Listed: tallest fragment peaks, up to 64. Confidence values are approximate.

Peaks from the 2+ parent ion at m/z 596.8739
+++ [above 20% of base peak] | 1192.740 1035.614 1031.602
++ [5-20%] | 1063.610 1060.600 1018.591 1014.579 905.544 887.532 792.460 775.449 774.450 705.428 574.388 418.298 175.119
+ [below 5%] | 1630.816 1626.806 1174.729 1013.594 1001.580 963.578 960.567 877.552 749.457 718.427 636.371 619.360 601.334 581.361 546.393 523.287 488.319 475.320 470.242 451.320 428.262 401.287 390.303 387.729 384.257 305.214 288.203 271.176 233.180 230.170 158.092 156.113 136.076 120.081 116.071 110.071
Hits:
1) (tmtpro)-IGVMSLIR, secure, 99%
PTMs: a TMTpro tag on the N-terminus | Chemical formula: C47[13C]7H98N12[15N]2O13S | Matched intensity: 39% | Backbone bonds with an ion: 7 of 7 | From protein: Chromodomain-helicase-DNA-binding protein 4 (Chd4, E9PU01) | Stretches of unproven order: none
What each peak is:
158.092,y1-NH3
175.119,y1
271.176,y2-NH3
288.203,y2
305.214,intact tag
384.257,y3-NH3
390.303,a1
401.287,y3
418.298,b1
475.320,b2
488.319,y4
546.393,a3
574.388,b3
619.360,y5
705.428,b4
718.427,y6
774.450,b5-H2O
775.449,y7
792.460,b5
877.552,a6
887.532,b6-H2O
905.544,b6
1192.740,p

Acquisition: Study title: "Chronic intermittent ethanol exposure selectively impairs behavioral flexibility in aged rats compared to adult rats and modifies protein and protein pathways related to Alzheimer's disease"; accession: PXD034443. The sample comes from Rattus norvegicus. Recorded for this sample: material: hippocampus; time: aged (70 weeks old at start); tmt mix: ethanol gavage and water gavage rats; fraction: 23. Digestion was done with trypsin. Instrument of acquisition: Q Exactive HF.